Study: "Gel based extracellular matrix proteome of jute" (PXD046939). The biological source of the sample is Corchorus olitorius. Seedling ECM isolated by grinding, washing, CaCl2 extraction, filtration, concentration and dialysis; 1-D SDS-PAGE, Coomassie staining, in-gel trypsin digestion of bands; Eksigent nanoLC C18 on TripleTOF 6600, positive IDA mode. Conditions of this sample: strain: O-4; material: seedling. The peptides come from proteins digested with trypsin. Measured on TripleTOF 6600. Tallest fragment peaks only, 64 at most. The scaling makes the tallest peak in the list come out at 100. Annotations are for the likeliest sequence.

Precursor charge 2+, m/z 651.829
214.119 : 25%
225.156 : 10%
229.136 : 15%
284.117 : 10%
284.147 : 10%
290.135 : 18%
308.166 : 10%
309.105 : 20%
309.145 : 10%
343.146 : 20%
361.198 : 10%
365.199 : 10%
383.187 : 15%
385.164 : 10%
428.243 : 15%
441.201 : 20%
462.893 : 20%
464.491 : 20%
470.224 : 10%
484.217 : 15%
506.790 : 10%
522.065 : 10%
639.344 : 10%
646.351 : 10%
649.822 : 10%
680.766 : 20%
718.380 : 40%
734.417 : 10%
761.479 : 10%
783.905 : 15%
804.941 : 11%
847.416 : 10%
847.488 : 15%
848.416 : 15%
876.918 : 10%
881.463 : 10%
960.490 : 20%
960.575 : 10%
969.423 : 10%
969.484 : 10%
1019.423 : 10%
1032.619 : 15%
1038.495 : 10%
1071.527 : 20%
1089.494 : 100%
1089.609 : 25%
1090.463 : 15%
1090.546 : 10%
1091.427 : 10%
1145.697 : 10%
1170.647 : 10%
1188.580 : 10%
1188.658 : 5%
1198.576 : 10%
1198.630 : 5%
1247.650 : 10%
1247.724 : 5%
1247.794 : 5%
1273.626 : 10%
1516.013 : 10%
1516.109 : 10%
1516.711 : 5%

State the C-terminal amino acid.
Arginine (R).

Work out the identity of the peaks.
718.38 y(6)+; 214.12 b(2)+; 960.49 y(8)+; 1071.53 y(9)-H2O+; 290.14 y(2)+; 847.42 y(7)+; 1188.58 y(10)+

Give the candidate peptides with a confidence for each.
1. NVEIEVETVDR (99%)

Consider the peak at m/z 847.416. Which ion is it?
The peak at m/z 847.416 comes from y(7)+, that is, the last 7 residues (EVETVDR), charge 1+.

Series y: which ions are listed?
y2, y6, y7, y8 and y10.

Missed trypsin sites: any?
It has none.